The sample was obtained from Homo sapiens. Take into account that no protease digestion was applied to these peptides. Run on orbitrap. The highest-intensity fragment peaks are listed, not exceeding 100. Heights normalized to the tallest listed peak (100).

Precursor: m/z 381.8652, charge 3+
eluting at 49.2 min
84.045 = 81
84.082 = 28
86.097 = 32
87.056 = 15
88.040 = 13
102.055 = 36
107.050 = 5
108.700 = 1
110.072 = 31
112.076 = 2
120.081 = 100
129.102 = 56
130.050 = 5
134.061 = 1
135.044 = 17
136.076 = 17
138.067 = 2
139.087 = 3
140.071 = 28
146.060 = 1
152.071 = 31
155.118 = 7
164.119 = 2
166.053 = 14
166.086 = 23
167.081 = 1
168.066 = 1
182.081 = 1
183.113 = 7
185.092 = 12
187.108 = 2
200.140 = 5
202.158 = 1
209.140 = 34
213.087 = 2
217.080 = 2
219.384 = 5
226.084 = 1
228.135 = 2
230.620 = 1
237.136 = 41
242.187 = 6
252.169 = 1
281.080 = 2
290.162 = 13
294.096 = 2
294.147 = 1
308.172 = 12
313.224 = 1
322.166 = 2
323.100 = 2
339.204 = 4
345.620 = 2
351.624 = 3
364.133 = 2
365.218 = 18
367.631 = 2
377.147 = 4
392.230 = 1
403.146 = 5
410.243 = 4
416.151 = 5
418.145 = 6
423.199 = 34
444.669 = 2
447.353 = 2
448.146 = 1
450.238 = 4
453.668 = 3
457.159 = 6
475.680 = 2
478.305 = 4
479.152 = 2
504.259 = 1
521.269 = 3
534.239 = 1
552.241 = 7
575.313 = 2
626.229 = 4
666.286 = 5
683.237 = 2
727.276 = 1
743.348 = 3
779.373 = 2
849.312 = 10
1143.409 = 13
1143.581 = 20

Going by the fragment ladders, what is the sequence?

Precursor m/z 381.8652 at 3+ works out to 1142.574 Da neutral mass.

y ions: C-terminus first, starting mass water plus a proton (19.018):
y1 166.086: +147.068 = F
y3 365.218: +199.132 = perhaps A + K (order unknown)
y4 478.305: +113.087 = L/I
From: last y ion; to: whole peptide (MH+); difference: 665.28 = an open gap

Stepping through the b ions from the N-terminus, beginning from a proton (1.007):
b2 237.136: +236.129 = perhaps H + V (order unknown)
b3 308.172: +71.036 = A
b4 423.199: +115.027 = D
b5 552.241: +129.042 = E
b6 666.286: +114.045 = N
b7 779.373: +113.087 = L/I
The last b ion falls 346.20 short of MH+ minus water, which corresponds to an open gap

These steps get as far as <236.129>ADENL<199.132>F, leaving the gaps open. Read L as L or I.

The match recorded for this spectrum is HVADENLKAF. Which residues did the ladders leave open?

- HV: calculated 236.127, observed 236.129
- KA: calculated 199.132, observed 199.132
Whole peptide: calculated 1142.572 Da, measured 1142.574.

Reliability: 99%
Peak annotations:
m/z 84.045: Imm-E-H2O
m/z 84.082: Imm-K-NH3
m/z 86.097: Imm-L/I
m/z 87.056: Imm-N
m/z 88.040: Imm-D
m/z 102.055: Imm-E
m/z 110.072: Imm-H
m/z 120.081: Imm-F
m/z 166.086: y1
m/z 183.113: y3^2
m/z 200.140: int KA
m/z 209.140: a2
m/z 228.135: int NL
m/z 237.136: b2
m/z 242.187: int LK
m/z 290.162: b3-H2O
m/z 308.172: b3
m/z 313.224: int LKA
m/z 365.218: y3
m/z 423.199: b4
m/z 478.305: y4
m/z 552.241: b5
m/z 575.313: y5-NH3
m/z 666.286: b6
m/z 779.373: b7
m/z 1143.581: precursor